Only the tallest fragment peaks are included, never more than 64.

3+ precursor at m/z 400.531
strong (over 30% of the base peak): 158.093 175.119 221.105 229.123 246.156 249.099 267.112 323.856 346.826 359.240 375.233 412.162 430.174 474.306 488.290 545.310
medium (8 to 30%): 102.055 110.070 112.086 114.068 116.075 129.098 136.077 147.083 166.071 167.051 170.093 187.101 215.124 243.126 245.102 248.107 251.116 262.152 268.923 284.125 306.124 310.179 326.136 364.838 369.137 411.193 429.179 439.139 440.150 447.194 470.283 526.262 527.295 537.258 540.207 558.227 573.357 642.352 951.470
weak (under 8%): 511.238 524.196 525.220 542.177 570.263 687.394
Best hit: EHYQPGEIAR
Probability: 99%
Modifications: none
Elemental formula: C52H78N16O17
Calculated monoisotopic mass: 1198.5731 Da
Bonds covered: 8 of 9
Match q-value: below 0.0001
Protein's organism: Corynebacterium glutamicum
Order taken from the database: E1-H2
Annotation:
b2-H2O: 249.099
y1: 175.119
b2: 267.112
b3: 430.174
y5: 545.310
b3-H2O: 412.162
y4: 488.290
y2: 246.156
y3: 359.240
y1-NH3: 158.093
b4: 558.227
Imm-Y: 136.077
int. PGE: 284.125
Imm-H: 110.070
y5-H2O: 527.295
Imm-R-NH3: 112.086
a1: 102.055
y6: 642.352

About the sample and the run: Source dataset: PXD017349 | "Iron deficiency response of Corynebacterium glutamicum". The sample is from Corynebacterium glutamicum ATCC 13032. The sample: strain: ATCC 13032; genotype: wild type; material: cells; medium: glucose minimal medium; time: late exponential phase; treatment: regular iron; dose: 36 µM iron. The digesting enzyme was trypsin. Note that the instrument was TripleTOF 6600.